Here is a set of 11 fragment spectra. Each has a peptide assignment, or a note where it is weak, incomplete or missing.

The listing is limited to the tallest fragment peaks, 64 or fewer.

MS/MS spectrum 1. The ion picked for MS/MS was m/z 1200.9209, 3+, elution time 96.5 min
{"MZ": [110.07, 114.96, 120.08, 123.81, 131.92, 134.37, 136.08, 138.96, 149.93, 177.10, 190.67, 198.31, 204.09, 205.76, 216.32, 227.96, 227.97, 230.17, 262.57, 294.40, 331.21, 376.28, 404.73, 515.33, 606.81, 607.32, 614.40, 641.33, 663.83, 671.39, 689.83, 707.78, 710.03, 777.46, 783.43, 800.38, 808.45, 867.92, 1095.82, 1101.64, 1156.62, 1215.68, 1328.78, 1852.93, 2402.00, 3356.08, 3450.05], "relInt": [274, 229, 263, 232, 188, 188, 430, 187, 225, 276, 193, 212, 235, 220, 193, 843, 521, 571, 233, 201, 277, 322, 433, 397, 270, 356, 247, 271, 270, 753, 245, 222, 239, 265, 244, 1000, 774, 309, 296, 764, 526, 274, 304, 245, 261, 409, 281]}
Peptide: (tmt)-LAQEHFGAENSADYADC(cam)YLNPLNYVAIVGR selected as M+1 (0.90)
Modified residues: a TMT 6/10/11-plex tag on the N-terminus and carbamidomethylation on C17 | Formula: C157[13C]4H240N41[15N]O50S | Explained intensity: 49%
Peak identities: 331.21 = y3, 515.33 = y5, 614.40 = y6, 777.46 = y7, 1101.64 = y10, 1215.68 = y11, 1328.78 = y12, 671.39 = b4, 808.45 = b5, 404.73 = b5++, 606.81 = b9++, 663.83 = b10++, 800.38 = b13++, 110.07 = imm. H, 120.08 = imm. F, 136.08 = imm. Y, 230.17 = intact tag, 607.32 = b9++ isotope

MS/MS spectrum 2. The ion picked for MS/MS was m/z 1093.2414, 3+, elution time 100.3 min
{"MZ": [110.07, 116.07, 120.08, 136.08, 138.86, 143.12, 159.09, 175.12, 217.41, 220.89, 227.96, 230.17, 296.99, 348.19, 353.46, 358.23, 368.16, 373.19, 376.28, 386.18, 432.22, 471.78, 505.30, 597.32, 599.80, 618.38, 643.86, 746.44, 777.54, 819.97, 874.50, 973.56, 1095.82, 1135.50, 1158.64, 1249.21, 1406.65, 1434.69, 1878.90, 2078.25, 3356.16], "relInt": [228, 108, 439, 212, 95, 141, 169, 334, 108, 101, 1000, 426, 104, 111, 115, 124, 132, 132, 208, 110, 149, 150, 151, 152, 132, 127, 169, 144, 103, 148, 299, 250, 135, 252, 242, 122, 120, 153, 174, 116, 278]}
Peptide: (tmt)-QFLQQVANQLPFQATVVSQEMLDEQR selected as M+1 (0.85) or (tmt)-QFLQQVANQLPFQ(deam)ATVVSQEMLDEQR (0.05)
The extra dalton could be deamidation or an isotope peak.
Modified residues: a TMT 6/10/11-plex tag on the N-terminus | Formula: C141[13C]4H231N38[15N]O45S | Explained intensity: 40%
Peak identities, taking the likeliest candidate: 175.12 = y1, 432.22 = y3, 1135.50 = y9, 1434.69 = y12, 358.23 = b1, 505.30 = b2, 618.38 = b3, 746.44 = b4, 874.50 = b5, 973.56 = b6, 1158.64 = b8, 373.19 = int PFQ, 120.08 = imm. F, 230.17 = intact tag

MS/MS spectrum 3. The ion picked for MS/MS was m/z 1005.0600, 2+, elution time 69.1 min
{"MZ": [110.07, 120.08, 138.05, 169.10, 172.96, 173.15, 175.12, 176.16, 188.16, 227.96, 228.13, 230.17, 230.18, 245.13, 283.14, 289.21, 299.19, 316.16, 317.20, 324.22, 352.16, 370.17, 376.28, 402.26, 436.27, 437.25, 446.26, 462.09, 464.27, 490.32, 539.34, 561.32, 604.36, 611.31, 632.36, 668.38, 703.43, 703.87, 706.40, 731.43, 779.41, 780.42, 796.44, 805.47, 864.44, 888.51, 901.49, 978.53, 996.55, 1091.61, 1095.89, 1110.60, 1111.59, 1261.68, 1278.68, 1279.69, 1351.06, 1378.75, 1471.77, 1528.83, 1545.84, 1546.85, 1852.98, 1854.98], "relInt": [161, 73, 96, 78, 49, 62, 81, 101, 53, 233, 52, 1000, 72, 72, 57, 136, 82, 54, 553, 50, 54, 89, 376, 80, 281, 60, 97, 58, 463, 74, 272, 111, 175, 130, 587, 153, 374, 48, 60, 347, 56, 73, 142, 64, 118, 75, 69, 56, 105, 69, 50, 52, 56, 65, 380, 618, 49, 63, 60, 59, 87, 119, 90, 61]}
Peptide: (tmt)-SFPAVPANSLQQ(deam)YK(tmt) (0.99)
Modified residues: a TMT 6/10/11-plex tag on the N-terminus, deamidation on Q12 and a TMT 6/10/11-plex tag on K14 | Formula: C87[13C]8H147N19[15N]2O26 | Explained intensity: 68%
Peak identities: 376.28 = y1, 539.34 = y2, 668.38 = y3, 796.44 = y4, 996.55 = y6, 1110.60 = y7, 1278.68 = y9, 1545.84 = y12, 317.20 = b1, 464.27 = b2, 561.32 = b3, 632.36 = b4, 731.43 = b5, 779.41 = y4-NH3, 1528.83 = y12-NH3, 446.26 = b2-H2O, 289.21 = a1, 436.27 = a2, 604.36 = a4, 703.43 = a5, 169.10 = int PA, 245.13 = int FP, 283.14 = int PAN, 316.16 = int FPA, 370.17 = int PANS, 611.31 = int PANSLQ, 120.08 = imm. F, 230.17 = intact tag, 1111.59 = y7 isotope, 1546.85 = y12 isotope

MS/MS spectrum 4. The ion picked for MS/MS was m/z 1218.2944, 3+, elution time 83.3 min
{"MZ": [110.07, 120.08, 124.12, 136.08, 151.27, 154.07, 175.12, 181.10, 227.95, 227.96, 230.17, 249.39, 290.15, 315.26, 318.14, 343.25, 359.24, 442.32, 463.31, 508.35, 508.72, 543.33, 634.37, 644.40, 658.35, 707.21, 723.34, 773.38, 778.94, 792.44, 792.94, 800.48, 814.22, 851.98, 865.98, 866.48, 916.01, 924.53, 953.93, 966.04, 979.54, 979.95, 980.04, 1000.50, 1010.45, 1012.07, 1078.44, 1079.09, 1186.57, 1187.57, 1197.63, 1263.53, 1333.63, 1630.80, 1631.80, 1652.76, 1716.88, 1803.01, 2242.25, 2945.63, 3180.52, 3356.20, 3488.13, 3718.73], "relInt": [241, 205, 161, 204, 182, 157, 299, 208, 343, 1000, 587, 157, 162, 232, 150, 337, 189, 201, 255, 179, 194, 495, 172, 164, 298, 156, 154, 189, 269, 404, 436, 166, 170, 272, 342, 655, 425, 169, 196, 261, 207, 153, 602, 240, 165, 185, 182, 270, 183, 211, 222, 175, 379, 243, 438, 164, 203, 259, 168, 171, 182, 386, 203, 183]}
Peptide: (tmt)-LVAGGSRPEGLPGYFVQPTVFADVQDDM(ox)TIAR selected as M+1 (0.55)
Peak identities: 175.12 = y1, 359.24 = y3, 343.25 = b1, 442.32 = b2, 792.44 = b14++, 865.98 = b15++, 979.54 = b17++, 543.33 = y5-CH4SO, 658.35 = y6-CH4SO, 773.38 = y7-CH4SO, 1000.50 = y9-CH4SO, 1186.57 = y11-CH4SO, 1333.63 = y12-CH4SO, 1630.80 = y15-CH4SO, 315.26 = a1, 120.08 = imm. F, 136.08 = imm. Y, 230.17 = intact tag, 792.94 = b14++ isotope, 866.48 = b15++ isotope, 980.04 = b17++ isotope, 1187.57 = y11-CH4SO isotope, 1631.80 = y15-CH4SO isotope

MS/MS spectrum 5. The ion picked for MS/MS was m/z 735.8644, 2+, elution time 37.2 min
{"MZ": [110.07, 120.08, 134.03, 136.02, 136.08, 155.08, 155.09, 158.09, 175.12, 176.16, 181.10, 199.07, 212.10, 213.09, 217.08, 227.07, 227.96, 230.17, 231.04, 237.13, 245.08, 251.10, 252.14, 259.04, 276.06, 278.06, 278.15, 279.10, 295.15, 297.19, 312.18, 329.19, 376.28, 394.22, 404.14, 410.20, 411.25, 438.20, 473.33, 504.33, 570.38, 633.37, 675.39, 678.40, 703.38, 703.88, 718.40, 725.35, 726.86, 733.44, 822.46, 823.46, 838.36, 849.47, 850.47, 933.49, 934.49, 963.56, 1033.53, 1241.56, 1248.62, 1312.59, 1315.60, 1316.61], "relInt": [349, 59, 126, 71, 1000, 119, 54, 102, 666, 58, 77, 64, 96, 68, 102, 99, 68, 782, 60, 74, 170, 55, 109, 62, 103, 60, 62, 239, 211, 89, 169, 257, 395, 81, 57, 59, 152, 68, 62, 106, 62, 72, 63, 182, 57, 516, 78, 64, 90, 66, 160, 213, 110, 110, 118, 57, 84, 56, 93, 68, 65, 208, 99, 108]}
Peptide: (tmt)-TC(cam)YAQ(deam)QSQVR (0.10) or (tmt)-TC(cam)YAQQSQ(deam)VR (0.10) or (tmt)-TC(cam)YAQQ(deam)SQVR (0.10)
Too few site-determining ions to place the modification firmly.
Peak identities, taking the likeliest candidate: 175.12 = y1, 725.35 = b4, 158.09 = y1-NH3, 726.86 = precursor-H2O++, 136.08 = imm. Y, 230.17 = intact tag

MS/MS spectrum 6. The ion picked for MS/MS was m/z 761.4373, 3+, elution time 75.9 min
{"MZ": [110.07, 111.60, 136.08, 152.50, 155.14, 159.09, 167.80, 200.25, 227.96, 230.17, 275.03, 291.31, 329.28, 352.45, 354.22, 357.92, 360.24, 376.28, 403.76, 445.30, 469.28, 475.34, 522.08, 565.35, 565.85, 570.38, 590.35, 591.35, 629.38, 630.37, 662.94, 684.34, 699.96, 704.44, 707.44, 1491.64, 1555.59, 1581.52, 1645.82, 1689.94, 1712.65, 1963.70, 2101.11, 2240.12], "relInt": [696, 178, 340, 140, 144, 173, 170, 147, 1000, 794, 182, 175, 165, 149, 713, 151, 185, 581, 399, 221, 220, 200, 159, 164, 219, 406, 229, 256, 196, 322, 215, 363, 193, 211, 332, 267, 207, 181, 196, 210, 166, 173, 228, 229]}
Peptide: (tmt)-VGIAHVMADEDVIQVVK(tmt) selected as M+1 (0.90)
Modified residues: a TMT 6/10/11-plex tag on the N-terminus and a TMT 6/10/11-plex tag on K17 | Formula: C96[13C]8H175N23[15N]2O29S | Explained intensity: 38%
Peak identities: 376.28 = y1, 475.34 = y2, 570.38 = b4, 707.44 = b5, 354.22 = b5++, 403.76 = b6++, 469.28 = b7++, 684.34 = b11++, 110.07 = imm. H, 230.17 = intact tag

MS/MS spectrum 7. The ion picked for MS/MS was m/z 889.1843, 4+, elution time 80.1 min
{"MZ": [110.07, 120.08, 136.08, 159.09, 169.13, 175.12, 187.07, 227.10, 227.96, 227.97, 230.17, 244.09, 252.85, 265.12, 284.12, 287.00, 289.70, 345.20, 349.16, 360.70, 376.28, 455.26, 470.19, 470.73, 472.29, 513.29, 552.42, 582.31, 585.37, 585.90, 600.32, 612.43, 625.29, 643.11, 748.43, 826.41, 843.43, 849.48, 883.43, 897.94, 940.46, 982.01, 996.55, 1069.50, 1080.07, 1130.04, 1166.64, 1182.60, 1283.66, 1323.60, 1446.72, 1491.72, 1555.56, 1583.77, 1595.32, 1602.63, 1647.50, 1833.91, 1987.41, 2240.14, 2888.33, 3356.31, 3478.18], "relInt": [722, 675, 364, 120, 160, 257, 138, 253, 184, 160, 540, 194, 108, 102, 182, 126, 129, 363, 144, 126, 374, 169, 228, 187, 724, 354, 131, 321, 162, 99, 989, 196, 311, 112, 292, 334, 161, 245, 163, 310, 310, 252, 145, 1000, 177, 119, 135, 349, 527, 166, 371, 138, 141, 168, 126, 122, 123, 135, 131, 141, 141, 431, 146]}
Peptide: (tmt)-DPASPEGGEIIFGGSDPNHYTGEFTYLPVTR selected as M+1 (0.99)
Modified residues: a TMT 6/10/11-plex tag on the N-terminus | Formula: C157[13C]4H235N38[15N]O52 | Explained intensity: 66%
Peak identities: 175.12 = y1, 472.29 = y4, 585.37 = y5, 748.43 = y6, 849.48 = y7, 996.55 = y8, 1283.66 = y11, 1446.72 = y12, 1583.77 = y13, 897.94 = y15++, 345.20 = b1, 513.29 = b3, 600.32 = b4, 826.41 = b6, 883.43 = b7, 940.46 = b8, 1069.50 = b9, 455.26 = y4-NH3, 582.31 = b4-H2O, 187.07 = int EG, 227.10 = int PE, 244.09 = int EGG, 265.12 = int YT, 284.12 = int PEG, 349.16 = int PNH, 470.19 = int PEGGE, 110.07 = imm. H, 120.08 = imm. F, 136.08 = imm. Y, 230.17 = intact tag

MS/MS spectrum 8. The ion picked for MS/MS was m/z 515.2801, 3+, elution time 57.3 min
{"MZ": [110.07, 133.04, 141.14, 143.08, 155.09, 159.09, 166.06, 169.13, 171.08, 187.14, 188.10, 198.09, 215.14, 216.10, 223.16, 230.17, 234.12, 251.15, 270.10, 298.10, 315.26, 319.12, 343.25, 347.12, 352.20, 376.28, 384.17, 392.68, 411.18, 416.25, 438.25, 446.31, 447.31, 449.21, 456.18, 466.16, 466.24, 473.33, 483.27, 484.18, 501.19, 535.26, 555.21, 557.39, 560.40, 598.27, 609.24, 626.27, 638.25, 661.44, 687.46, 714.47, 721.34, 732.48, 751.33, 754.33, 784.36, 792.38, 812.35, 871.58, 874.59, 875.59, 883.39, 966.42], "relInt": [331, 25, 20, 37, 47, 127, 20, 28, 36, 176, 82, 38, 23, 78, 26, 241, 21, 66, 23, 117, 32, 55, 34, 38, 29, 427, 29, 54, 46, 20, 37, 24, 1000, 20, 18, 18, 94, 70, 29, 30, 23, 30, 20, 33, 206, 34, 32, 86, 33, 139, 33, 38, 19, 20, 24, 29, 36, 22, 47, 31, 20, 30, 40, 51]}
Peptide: NTLHC(cam)WATIAK(tmt) (0.99)
Modified residues: carbamidomethylation on C5 and a TMT 6/10/11-plex tag on K11 | Formula: C66[13C]4H111N18[15N]O18S | Explained intensity: 82%
Peak identities: 376.28 = y1, 447.31 = y2, 560.40 = y3, 661.44 = y4, 732.48 = y5, 216.10 = b2, 466.24 = b4, 626.27 = b5, 812.35 = b6, 883.39 = b7, 714.47 = y5-H2O, 198.09 = b2-H2O, 449.21 = b4-NH3, 609.24 = b5-NH3, 966.42 = b8-H2O, 188.10 = a2, 438.25 = a4, 598.27 = a5, 784.36 = a6, 187.14 = int TL-CO, 215.14 = int TL, 223.16 = int LH-CO, 251.15 = int LH, 270.10 = int HC(cam)-CO, 298.10 = int HC(cam), 319.12 = int C(cam)W-CO, 347.12 = int C(cam)W, 352.20 = int TLH, 411.18 = int LHC(cam), 484.18 = int HC(cam)W, 555.21 = int HC(cam)WA, 110.07 = imm. H, 133.04 = imm. C(cam), 159.09 = imm. W, 230.17 = intact tag

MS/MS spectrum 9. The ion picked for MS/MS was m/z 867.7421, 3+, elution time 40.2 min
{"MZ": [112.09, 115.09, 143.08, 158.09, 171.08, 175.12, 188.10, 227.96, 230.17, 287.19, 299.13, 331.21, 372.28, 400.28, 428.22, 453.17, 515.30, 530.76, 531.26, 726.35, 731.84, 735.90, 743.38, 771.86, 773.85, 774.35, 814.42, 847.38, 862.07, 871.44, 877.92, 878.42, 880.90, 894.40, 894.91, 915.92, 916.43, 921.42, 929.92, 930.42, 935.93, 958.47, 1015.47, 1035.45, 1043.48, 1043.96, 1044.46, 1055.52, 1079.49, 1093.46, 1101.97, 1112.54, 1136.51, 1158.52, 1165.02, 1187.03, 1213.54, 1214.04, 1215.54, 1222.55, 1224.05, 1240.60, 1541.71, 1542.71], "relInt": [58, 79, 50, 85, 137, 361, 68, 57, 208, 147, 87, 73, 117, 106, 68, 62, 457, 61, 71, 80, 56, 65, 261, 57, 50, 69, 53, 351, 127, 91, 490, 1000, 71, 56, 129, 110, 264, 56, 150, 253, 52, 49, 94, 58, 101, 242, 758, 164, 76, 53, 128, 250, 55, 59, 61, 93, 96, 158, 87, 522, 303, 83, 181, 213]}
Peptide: (tmt)-GIDGC(cam)DGRP(ox)GMQGPSGAP(ox)GQNGVR (0.60) or (tmt)-GIDGC(cam)DGRPGM(ox)QGPSGAP(ox)GQNGVR (0.15)
Too few site-determining ions to place the modification firmly.
Peak identities, taking the likeliest candidate: 175.12 = y1, 331.21 = y3, 743.38 = y7, 814.42 = y8, 871.44 = y9, 958.47 = y10, 1055.52 = y11, 1112.54 = y12, 1240.60 = y13, 1541.71 = y16, 877.92 = y18++, 1043.96 = y21++, 287.19 = b1, 400.28 = b2, 515.30 = b3, 847.38 = b6, 530.76 = b8++, 773.85 = b13++, 894.40 = b16++, 929.92 = b17++, 158.09 = y1-NH3, 428.22 = y4-NH3, 726.35 = y7-NH3, 1035.45 = y21-NH3++, 1043.48 = b8-NH3, 1213.54 = b10-NH3, 372.28 = a2, 862.07 = precursor-NH3+++, 143.08 = int P(ox)G-CO, 171.08 = int P(ox)G, 299.13 = int P(ox)GQ, 112.09 = imm. R-NH3, 230.17 = intact tag, 531.26 = b8++ isotope, 774.35 = b13++ isotope, 878.42 = y18++ isotope, 930.42 = b17++ isotope, 1542.71 = y16 isotope

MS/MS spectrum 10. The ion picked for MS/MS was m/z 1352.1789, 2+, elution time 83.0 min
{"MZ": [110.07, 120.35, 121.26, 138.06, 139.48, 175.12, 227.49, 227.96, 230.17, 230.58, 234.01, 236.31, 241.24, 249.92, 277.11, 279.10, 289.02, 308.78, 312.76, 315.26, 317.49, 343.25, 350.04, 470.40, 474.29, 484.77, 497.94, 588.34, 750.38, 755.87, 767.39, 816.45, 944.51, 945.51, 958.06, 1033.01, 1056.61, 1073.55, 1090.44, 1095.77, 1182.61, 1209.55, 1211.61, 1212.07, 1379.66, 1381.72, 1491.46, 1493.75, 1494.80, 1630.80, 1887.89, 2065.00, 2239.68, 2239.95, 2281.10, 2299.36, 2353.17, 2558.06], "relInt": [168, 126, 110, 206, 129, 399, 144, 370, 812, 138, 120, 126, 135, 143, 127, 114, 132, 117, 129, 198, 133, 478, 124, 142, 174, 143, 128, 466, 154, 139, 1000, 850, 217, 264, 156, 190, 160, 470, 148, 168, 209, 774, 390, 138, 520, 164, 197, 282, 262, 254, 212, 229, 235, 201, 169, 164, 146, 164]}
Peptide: (tmt)-LMNLDQEHLGIPETDFSC(cam)VVR selected as M+1 (0.98)
Modified residues: a TMT 6/10/11-plex tag on the N-terminus and carbamidomethylation on C18 | Formula: C114[13C]4H189N30[15N]O37S2 | Explained intensity: 49%
Peak identities: 175.12 = y1, 767.39 = y6, 1209.55 = y10, 1379.66 = y12, 343.25 = b1, 474.29 = b2, 588.34 = b3, 816.45 = b5, 944.51 = b6, 1073.55 = b7, 1033.01 = b16-H2O++, 315.26 = a1, 110.07 = imm. H, 230.17 = intact tag, 945.51 = b6 isotope

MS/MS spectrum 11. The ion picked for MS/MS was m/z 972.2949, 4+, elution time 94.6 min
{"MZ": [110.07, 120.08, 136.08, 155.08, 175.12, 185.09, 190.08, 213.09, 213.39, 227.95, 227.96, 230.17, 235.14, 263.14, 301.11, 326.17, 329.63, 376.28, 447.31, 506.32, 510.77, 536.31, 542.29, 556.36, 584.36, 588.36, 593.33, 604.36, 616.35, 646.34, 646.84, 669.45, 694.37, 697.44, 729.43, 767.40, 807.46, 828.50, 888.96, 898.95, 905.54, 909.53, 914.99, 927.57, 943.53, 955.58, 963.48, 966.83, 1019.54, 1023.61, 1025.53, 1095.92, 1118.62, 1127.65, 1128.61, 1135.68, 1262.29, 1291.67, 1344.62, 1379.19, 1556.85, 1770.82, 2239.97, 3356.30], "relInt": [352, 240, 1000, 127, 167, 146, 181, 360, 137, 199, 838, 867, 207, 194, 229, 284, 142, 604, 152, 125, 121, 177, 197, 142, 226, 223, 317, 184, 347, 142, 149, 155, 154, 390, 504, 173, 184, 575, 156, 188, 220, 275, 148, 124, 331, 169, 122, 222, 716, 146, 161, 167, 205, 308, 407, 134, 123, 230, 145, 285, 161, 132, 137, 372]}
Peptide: (tmt)-DTGILVDGQYVEIPEK(tmt)IPDIIVPDLTGC(cam)K(tmt) selected as M+1 (0.99)
Modified residues: a TMT 6/10/11-plex tag on the N-terminus, a TMT 6/10/11-plex tag on K16, carbamidomethylation on C28 and a TMT 6/10/11-plex tag on K29 | Formula: C167[13C]12H293N36[15N]3O53S | Explained intensity: 50%
Peak identities: 376.28 = y1, 536.31 = y2, 593.33 = y3, 694.37 = y4, 807.46 = y5, 1019.54 = y7, 1118.62 = y8, 1556.85 = y12, 616.35 = b4, 729.43 = b5, 828.50 = b6, 943.53 = b7, 1128.61 = b9, 1291.67 = b10, 588.36 = a4, 301.11 = int DGQ, 326.17 = int IPD, 584.36 = int PEK(tmt), 697.44 = int IPEK(tmt), 909.53 = int PEK(tmt)IPD, 136.08 = imm. Y, 230.17 = intact tag

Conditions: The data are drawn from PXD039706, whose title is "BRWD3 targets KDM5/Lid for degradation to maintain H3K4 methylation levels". The sample was taken from Drosophila melanogaster. Conditions of this sample: material: embryos; time: 18-24 h after egg laying; extract: anti-HA immunoprecipitation; mixed conditions: BRWD3-HA IP and Oregon-R control IP, 3 replicates each. The proteins were cleaved with trypsin. The fragmentation method was HCD, and the measurements were made on Orbitrap Fusion.